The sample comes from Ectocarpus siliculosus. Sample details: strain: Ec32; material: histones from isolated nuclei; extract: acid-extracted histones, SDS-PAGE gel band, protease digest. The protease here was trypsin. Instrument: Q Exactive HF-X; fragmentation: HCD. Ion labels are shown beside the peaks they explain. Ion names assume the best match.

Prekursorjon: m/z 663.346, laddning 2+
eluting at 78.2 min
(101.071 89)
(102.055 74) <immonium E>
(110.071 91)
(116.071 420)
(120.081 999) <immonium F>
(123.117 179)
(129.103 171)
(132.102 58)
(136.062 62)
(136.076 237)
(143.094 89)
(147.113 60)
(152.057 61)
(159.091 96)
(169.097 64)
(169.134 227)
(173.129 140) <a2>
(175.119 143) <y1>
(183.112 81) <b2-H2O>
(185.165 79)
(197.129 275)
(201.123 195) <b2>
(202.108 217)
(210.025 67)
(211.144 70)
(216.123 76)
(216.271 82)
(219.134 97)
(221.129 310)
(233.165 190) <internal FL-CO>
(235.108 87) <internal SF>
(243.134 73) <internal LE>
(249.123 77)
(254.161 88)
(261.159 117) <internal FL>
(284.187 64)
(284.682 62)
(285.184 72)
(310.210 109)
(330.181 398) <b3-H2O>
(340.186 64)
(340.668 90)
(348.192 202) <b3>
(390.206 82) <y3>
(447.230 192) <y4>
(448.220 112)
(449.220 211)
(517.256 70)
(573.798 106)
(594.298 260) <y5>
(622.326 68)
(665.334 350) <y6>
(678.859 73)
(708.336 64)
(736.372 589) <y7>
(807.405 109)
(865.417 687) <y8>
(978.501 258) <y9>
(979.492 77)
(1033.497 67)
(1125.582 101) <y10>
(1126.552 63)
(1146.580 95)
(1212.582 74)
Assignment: LSFLEAAFGTNR [99%]
Modified residues: none | Calculated mass: 1324.6776 Da | Cleavages seen: 9 of 11 | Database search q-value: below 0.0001 | Protein's organism: Ectocarpus siliculosus | Order not fixed by the main ion series: L1-S2, T10-N11